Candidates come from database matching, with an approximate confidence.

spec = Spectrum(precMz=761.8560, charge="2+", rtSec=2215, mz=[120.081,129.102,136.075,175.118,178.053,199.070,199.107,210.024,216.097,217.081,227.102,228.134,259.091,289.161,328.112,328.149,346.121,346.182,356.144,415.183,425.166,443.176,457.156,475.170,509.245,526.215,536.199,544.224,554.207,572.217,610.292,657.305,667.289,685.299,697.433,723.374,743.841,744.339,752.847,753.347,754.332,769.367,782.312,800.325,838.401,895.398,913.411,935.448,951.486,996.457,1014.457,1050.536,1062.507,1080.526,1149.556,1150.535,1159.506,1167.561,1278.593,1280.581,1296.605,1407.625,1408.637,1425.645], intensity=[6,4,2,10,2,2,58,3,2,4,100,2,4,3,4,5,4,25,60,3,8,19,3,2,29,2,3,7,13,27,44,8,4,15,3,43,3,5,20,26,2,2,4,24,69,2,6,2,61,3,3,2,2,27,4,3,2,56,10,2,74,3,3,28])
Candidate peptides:
  PEESELDLTYGNR	99%
Mods: none; Elemental formula: C64H99N17O26; Theoretical neutral mass: 1521.6947 Da; Share of listed intensity explained: 95%; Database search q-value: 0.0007; From protein: Glucose-6-phosphate 1-dehydrogenase (G6PD, P11413); Location: 415-427; Specificity: one end was not made by the enzyme; Order taken from the database: none
Annotation: Imm-Y at 136.075; y1 at 175.118; internal ES-H2O at 199.070; a2 at 199.107; internal ES at 217.081; b2 at 227.102; internal EE at 259.091; y2 at 289.161; internal EES-H2O at 328.112; a3 at 328.149; internal EES at 346.121; y3 at 346.182; b3 at 356.144; a4 at 415.183; b4-H2O at 425.166; b4 at 443.176; y4 at 509.245; a5 at 544.224; b5-H2O at 554.207; b5 at 572.217; y5 at 610.292; a6 at 657.305; b6-H2O at 667.289; b6 at 685.299; y6 at 723.374; parent-H2O++ at 752.847; parent-H2O++ iso1 at 753.347; b7-H2O at 782.312; b7 at 800.325; y7 at 838.401; b8-H2O at 895.398; b8 at 913.411; y8 at 951.486; b9-H2O at 996.457; b9 at 1014.457; y9-H2O at 1062.507; y9 at 1080.526; y10-H2O at 1149.556; y10-NH3 at 1150.535; b10-H2O at 1159.506; y10 at 1167.561; y11-H2O at 1278.593; y11 at 1296.605; y12-H2O at 1407.625; y12-H2O iso1 at 1408.637; y12 at 1425.645

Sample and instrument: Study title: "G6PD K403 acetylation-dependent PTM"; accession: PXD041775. This sample is of Homo sapiens origin. Experimental condition: strain: HEK293T; material: immunoprecipitated Flag-tagged G6PD (gel band); extract: anti-Flag immunoprecipitation, in-gel tryptic digest. Digestion was done with trypsin. The spectra come from Q Exactive, and fragmentation was by HCD.